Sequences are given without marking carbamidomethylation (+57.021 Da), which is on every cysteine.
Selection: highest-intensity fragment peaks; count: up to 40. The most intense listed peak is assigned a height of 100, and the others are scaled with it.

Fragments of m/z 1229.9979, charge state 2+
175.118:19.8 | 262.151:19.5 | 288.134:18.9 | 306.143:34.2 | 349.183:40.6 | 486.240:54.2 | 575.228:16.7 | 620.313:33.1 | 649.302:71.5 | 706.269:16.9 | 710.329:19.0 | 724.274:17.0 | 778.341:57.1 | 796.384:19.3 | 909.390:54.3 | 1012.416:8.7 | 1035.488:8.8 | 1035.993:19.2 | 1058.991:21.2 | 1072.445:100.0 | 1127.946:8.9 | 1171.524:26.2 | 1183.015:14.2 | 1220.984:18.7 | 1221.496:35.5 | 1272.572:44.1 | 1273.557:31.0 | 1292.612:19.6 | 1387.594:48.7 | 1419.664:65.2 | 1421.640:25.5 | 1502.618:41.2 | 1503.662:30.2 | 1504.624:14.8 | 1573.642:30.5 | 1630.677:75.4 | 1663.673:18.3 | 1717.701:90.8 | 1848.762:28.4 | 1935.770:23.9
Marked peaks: y1 +R 175.118, y2 +S 262.151, y3 +S 349.183, y4 +H 486.240, y5 +Y 649.302, y6 +E 778.341, y7 +M 909.390, y8 +Y 1072.445, y9 +V 1171.524, y10 +T 1272.572, y11 +D 1387.594, y12 +D 1502.618, y13 +A 1573.642, y14 +G 1630.677, y15 +S 1717.701, y16 +M 1848.762, y17 +S 1935.770, y20^2 +TMS 1127.946, b3 +FGT 306.143, b3-18 288.134, b7-18 724.274, b16-18 1663.673, precursor-18^2 1220.984, precursor-17^2 1221.496
Rank 1: FGTMSSMSGADDTVYMEYHSSR
Confidence in the match: 0.99
Alternatives: none
Modifications: none | Formula: C102H151N27O38S3 | Theoretical neutral mass: 2457.9875 Da | Intensity explained: 73% | Backbone bonds with an ion: 19 of 21 | Measured neutral mass: 2457.981 Da | Stretches of unproven order: F1-G2, M4-S5

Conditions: The sample comes from Homo sapiens. Experimental condition: strain: K562; treatment: none (nuclear proteome); extract: nuclear extract, FASP digest; method: label-free, SAX fractionation; fraction: SAX pH 3. enzyme=trypsin. Note that fragmentation was by HCD.